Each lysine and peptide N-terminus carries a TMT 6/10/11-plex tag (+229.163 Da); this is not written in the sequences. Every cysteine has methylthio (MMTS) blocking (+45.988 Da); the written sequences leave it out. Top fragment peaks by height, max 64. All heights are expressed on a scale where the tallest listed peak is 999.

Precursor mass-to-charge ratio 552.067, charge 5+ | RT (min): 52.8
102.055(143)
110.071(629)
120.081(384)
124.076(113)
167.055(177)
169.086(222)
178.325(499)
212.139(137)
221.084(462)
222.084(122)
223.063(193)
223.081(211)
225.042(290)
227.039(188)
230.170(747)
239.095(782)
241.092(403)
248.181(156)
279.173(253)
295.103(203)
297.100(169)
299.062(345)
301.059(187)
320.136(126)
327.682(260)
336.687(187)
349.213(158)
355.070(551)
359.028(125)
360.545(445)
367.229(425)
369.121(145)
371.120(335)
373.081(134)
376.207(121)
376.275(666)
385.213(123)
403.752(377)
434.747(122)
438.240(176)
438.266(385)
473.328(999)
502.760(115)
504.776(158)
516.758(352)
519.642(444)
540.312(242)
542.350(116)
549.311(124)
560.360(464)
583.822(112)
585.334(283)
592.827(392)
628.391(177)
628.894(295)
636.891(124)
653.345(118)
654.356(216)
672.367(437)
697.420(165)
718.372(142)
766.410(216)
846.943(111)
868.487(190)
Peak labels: 376.28 [y1] | 473.33 [y2] | 560.36 [y3] | 697.42 [y4] | 349.21 [y4++] | 549.31 [y8++] | 592.83 [y9++] | 367.23 [b1] | 438.27 [b2] | 585.33 [b3] | 672.37 [b4] | 336.69 [b4++] | 385.21 [b5++] | 868.49 [b6] | 434.75 [b6++] | 542.35 [y3-H2O] | 583.82 [y9-H2O++] | 654.36 [b4-H2O] | 327.68 [b4-H2O++] | 376.21 [b5-H2O++] | 504.78 [b8-H3PO4++] | 102.06 [imm. E] | 110.07 [imm. H] | 120.08 [imm. F] | 230.17 [cleaved tag]
Top candidate: HAFSPVAS(+79.97)VES(+79.97)ASGETLHSPK - 65%; else HAFSPVAS(+79.97)VESAS(+79.97)GETLHSPK - 25%; else HAFSPVAS(+79.97)VESASGET(+79.97)LHSPK - 5%
Same sequence; the site is what is uncertain.
Protein match: Alpha-2-HS-glycoprotein (Ahsg, P29699) | Position in protein: 302-322 | Organism: Mus musculus | Precursor neutral mass: 2755.299 Da

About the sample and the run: The sample was prepared from Mus musculus. Sample details: strain: C57BL/6J; material: quadriceps muscle; extract: TiO2 phosphopeptide enrichment (acetyl-lysine flow-through); sex: female; mixed groups: young, aged, aged + Corylin, pooled reference. Proteins were subjected to digestion with trypsin. Instrument used: Orbitrap Fusion Lumos.